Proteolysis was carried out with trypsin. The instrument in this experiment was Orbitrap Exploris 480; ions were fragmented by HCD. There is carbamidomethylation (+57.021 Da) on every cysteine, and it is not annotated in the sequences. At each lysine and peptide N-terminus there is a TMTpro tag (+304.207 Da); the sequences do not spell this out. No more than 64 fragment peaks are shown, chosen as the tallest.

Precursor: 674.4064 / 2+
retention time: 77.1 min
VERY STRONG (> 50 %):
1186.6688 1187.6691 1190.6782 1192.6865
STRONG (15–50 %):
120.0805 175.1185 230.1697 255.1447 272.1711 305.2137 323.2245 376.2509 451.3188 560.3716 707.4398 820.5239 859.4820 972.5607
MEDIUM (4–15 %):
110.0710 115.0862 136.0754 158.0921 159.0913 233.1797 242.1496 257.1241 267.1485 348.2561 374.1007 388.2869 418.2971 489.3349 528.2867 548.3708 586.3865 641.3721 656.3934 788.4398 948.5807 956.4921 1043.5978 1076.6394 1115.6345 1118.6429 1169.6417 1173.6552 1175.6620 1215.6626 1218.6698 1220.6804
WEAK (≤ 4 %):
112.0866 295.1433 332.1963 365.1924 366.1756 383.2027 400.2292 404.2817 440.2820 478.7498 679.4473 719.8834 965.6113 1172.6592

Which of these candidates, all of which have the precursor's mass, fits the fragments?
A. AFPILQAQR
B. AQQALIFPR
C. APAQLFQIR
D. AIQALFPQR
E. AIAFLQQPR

E, namely AIAFLQQPR.

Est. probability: 99%
Matched peaks: 112.0866 [immonium R-NH3], 120.0805 [immonium F], 158.0921 [y1-NH3], 175.1185 [y1], 255.1447 [y2-NH3], 272.1711 [y2], 305.2137 [cleaved tag], 332.1963 [internal IAF], 348.2561 [a1], 376.2509 [b1], 383.2027 [y3-NH3], 400.2292 [y3], 489.3349 [b2], 528.2867 [y4], 560.3716 [b3], 641.3721 [y5], 679.4473 [a4], 707.4398 [b4], 788.4398 [y6], 820.5239 [b5], 859.4820 [y7], 948.5807 [b6], 972.5607 [y8], 1076.6394 [b7]